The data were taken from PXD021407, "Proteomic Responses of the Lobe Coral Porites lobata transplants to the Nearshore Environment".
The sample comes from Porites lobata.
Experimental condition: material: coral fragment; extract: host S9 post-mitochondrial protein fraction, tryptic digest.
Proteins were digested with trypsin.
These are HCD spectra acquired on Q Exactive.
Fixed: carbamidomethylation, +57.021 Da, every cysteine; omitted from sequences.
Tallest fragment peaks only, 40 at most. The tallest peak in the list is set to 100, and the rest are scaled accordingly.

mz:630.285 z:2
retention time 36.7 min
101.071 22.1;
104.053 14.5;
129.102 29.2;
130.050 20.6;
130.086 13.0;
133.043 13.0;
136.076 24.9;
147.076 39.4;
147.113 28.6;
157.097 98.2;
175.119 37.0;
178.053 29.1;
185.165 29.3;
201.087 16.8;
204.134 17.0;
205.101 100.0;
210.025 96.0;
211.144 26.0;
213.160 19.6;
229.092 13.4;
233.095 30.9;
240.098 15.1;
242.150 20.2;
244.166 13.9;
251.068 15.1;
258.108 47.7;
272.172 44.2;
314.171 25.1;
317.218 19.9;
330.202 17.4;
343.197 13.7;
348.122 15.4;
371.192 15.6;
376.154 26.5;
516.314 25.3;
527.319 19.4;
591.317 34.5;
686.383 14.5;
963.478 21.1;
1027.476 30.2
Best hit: TMDTGYPM(ox)VTK (0.90)
Formula: C53H86N12O19S2; Theoretical neutral mass: 1258.5574 Da; Share of listed intensity explained: 33%; Bond coverage: 4 of 10; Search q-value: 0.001; Taxon: Porites lobata
Labelled peaks: 205.101 a2, 591.317 y5, 233.095 b2, 1027.476 y9, 129.102 y1-18, 147.113 y1, 136.076 imm. Y, 963.478 y9-64, 527.319 y5-64, 330.202 y3-17, 348.122 b3, 104.053 imm. M, 130.086 y1-17